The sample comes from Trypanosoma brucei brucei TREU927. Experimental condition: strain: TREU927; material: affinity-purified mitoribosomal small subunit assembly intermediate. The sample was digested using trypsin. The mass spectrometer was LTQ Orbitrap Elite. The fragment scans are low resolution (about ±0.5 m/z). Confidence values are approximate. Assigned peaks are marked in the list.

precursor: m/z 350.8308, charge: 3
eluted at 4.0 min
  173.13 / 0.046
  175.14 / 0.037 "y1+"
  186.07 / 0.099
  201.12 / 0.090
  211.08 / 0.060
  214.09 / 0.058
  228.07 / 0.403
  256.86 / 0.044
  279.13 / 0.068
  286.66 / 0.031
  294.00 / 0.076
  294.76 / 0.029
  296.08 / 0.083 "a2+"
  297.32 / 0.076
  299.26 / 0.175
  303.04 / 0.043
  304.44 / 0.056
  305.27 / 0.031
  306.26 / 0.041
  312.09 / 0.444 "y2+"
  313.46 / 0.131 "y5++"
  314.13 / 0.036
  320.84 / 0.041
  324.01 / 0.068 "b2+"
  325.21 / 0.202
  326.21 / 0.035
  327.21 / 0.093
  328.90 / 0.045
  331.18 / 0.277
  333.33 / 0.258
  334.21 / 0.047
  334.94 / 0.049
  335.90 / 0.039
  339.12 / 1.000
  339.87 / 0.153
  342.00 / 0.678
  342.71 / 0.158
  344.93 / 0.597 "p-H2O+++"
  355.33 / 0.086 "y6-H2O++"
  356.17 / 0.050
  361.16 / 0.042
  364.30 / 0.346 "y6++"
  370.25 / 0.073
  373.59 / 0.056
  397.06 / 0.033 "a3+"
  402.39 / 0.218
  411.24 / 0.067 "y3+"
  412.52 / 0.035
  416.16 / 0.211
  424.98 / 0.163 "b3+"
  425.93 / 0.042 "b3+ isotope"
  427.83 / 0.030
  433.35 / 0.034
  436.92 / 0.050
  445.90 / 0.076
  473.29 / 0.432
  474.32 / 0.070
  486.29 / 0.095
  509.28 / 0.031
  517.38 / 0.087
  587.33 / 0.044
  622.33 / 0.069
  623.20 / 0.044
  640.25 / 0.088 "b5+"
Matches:
- C[+57.0215]YTNTVHR: 99%
Calculated mass: 1049.4713 Da | Mass error: -0.7 ppm | Explained intensity: 26% | Bonds covered: 5 of 7 | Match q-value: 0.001 | Taxon: Trypanosoma brucei